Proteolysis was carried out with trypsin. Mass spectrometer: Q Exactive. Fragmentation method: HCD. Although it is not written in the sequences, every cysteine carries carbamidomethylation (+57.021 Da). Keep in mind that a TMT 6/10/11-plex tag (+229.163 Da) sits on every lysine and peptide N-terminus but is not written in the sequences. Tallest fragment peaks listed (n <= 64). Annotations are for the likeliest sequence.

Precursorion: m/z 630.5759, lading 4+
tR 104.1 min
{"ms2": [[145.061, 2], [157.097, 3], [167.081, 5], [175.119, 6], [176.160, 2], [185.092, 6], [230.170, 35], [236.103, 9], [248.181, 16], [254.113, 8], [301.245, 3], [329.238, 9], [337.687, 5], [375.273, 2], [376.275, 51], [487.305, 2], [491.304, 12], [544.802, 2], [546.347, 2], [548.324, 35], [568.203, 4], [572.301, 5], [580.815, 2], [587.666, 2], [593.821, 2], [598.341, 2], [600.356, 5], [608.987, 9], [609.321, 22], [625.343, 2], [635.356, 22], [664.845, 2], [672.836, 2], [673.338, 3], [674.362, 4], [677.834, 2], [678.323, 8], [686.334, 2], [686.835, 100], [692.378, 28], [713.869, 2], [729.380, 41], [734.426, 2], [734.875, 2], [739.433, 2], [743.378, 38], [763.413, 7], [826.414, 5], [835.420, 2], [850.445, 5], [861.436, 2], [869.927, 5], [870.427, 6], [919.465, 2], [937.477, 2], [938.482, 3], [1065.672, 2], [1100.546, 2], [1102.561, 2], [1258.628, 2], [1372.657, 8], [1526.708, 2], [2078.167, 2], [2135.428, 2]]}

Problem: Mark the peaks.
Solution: 376.275 (y1); 491.304 (y2); 548.324 (y3); 635.356 (y4); 692.378 (y5); 763.413 (y6); 850.445 (y7); 937.477 (y8); 329.238 (b1); 600.356 (b4); 572.301 (b9++); 1258.628 (b10); 1372.657 (b11); 686.835 (b11++); 743.378 (b12++); 835.420 (b14++); 674.362 (y5-H2O); 337.687 (y5-H2O++); 919.465 (y8-H2O); 739.433 (b5-NH3); 677.834 (b11-H2O++); 678.323 (b11-NH3++); 826.414 (b14-H2O++); 869.927 (b15-H2O++); 870.427 (b15-NH3++); 301.245 (a1); 145.061 (GS internal); 157.097 (VG internal); 167.081 (PS-H2O internal); 185.092 (PS internal); 230.170 (tag ion); 938.482 (y8 M+1)

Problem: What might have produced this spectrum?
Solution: VVGDRENGSDNLPSSAGSGDK (prob. 99%)

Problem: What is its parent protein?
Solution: Tumor protein D54 (TPD52L2, O43399), residues 178 to 198.

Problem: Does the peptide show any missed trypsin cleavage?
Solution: After R5; 1 in total.

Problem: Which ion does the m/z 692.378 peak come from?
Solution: The identity of the m/z 692.378 peak is y5: the last 5 residues (GSGDK), charge 1+.